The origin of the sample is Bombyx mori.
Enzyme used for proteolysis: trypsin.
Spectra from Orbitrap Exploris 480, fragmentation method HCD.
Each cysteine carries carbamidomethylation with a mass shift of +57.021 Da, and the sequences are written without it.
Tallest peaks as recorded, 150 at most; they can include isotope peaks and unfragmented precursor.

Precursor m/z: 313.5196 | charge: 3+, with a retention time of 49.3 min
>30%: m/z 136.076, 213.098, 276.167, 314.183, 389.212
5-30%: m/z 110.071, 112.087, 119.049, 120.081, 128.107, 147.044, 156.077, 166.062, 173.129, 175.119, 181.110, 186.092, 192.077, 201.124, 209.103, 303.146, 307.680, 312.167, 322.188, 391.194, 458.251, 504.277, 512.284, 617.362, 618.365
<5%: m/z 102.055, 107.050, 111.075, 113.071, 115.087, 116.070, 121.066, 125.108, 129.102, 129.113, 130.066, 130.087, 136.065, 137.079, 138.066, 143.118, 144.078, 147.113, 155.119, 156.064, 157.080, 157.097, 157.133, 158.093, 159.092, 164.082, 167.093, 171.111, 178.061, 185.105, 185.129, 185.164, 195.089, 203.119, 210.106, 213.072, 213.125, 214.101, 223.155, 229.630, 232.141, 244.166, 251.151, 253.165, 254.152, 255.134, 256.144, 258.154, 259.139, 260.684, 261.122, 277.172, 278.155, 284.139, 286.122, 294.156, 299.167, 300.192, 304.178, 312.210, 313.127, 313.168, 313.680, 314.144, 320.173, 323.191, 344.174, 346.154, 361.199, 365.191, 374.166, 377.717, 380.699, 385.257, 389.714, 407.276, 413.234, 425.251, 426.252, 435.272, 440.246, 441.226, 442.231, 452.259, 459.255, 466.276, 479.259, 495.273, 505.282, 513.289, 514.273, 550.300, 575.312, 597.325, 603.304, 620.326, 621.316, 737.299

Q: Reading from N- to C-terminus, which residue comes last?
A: Residue: arginine (R).

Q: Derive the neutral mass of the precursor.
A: It comes to 937.537 Da, via (m/z − 1.00728) × 3.

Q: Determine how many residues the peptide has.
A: Residue count: 8.

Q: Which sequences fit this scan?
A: LAHLLDTR
Assignment confidence: almost certain, 99%

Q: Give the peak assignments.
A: 276.167 y2; 110.071 Imm-H; 175.119 y1; 617.362 y5; 322.188 b3; 504.277 y4; 391.194 y3; 112.087 Imm-R-NH3; 618.365 y5 13C; 158.093 y1-NH3; 277.172 y2 13C; 377.717 y6^2+; 479.259 HLLD internal; 185.129 b2; 304.178 b3-H2O; 259.139 y2-NH3; 505.282 y4 13C; 157.133 a2; 413.234 y7^2+; 374.166 y3-NH3; 323.191 b3 13C; 435.272 b4; 129.113 Imm-R; 407.276 a4; 258.154 y2-H2O; 111.075 Imm-H 13C

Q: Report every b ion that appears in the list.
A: b2, b3 and b4.